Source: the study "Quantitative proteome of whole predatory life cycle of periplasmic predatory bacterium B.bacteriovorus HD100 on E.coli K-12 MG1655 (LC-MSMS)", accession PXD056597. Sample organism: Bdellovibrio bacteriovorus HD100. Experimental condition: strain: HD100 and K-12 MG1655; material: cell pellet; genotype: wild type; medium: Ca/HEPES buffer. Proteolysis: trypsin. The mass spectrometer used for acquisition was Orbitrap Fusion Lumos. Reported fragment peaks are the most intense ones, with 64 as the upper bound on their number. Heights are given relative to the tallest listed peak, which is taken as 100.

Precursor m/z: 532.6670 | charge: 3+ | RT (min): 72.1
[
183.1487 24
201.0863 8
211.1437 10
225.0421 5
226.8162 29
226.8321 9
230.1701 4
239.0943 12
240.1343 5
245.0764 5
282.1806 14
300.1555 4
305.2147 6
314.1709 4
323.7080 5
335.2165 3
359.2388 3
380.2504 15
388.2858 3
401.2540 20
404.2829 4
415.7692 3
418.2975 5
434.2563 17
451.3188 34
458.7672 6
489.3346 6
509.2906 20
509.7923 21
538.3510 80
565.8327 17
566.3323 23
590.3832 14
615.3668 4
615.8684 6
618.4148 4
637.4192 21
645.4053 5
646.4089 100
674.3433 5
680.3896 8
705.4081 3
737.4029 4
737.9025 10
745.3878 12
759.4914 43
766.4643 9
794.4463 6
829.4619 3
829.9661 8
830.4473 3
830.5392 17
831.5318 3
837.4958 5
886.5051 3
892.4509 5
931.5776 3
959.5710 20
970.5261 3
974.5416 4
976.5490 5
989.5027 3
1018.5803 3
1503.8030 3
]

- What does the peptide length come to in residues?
  9 residues.

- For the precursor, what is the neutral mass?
  1594.979 Da, obtained as 3 × (m/z − 1.00728).

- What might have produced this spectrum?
  (+304.21)-EVILAEVSK(+304.21) [high, 99%]

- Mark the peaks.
  int. AE 201.0863, int. AEV 300.1555, whole tag 305.2147, int. LAE 314.1709, b1 434.2563, y1 451.3188, y2 538.3510, a3 618.4148, y3 637.4192, b3 646.4089, b4 759.4914, y4 766.4643, y5 837.4958, a6 931.5776, b6 959.5710

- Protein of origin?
  Uncharacterized protein (Bd0214, Q6MR82), residues 112 to 120.

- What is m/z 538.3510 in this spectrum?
  m/z 538.3510 is labelled y2, which refers to the last 2 residues (SK), charge 1+.